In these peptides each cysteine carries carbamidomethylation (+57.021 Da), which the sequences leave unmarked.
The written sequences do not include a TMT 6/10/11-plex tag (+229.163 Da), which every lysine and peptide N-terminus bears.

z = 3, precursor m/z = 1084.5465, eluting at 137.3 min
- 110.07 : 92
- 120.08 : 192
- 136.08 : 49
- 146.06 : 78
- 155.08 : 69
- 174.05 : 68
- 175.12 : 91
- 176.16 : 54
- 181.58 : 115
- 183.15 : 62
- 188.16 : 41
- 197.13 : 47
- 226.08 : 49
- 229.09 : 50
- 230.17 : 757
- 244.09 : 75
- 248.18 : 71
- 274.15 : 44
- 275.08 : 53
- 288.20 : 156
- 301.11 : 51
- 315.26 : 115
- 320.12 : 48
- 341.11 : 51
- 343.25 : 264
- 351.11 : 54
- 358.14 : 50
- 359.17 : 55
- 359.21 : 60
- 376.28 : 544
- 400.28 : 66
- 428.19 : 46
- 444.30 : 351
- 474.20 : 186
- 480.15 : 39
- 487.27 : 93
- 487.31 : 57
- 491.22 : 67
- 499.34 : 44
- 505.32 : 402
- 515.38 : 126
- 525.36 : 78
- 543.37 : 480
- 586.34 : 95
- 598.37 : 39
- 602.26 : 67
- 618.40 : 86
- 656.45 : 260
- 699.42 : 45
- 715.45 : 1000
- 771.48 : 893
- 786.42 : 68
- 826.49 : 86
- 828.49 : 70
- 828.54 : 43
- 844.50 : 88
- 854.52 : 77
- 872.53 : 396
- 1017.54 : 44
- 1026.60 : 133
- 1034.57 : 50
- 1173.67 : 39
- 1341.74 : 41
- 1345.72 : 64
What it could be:
- LTVIDTPGFGDQINNENCW(+3.99)EPIEK: 90%
Modifications: oxidation to kynurenine on W19 | Formula: C137[13C]8H225N33[15N]2O47S | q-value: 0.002 | Protein's organism: Mus musculus
Peak assignments:
120.08  immonium F
155.08  PG internal
229.09  NN internal
230.17  whole tag
244.09  DQ internal
275.08  NC internal
301.11  GDQ internal
315.26  a1
320.12  W(+3.99)E internal
343.25  b1
351.11  CW(+3.99) internal
358.14  NNE internal
359.17  PGFG internal
376.28  y1
444.30  b2
474.20  PGFGD internal
480.15  CW(+3.99)E internal
487.31  y2-H2O
505.32  y2
515.38  a3
525.36  b3-H2O
543.37  b3
602.26  PGFGDQ internal
618.40  y3
656.45  b4
715.45  y4
771.48  b5
826.49  y5-H2O
844.50  y5
854.52  b6-H2O
872.53  b6
1017.54  y6-NH3
1026.60  b8
1034.57  y6
1173.67  b9
1345.72  b11

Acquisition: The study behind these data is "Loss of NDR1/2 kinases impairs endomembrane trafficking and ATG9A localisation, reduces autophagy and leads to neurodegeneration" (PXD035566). The sample comes from Mus musculus. Conditions of this sample: strain: C57BL/6J background; material: hippocampus; time: postnatal day 20; extract: total proteome (phospho-enrichment flow-through), high-pH reversed-phase fraction; tmt mix: 5 control and 5 Ndr1/2 double knockout hippocampi; fraction: high-pH fraction 4. Digestion enzyme: trypsin. Spectra were acquired by HCD fragmentation; the instrument was Orbitrap Eclipse.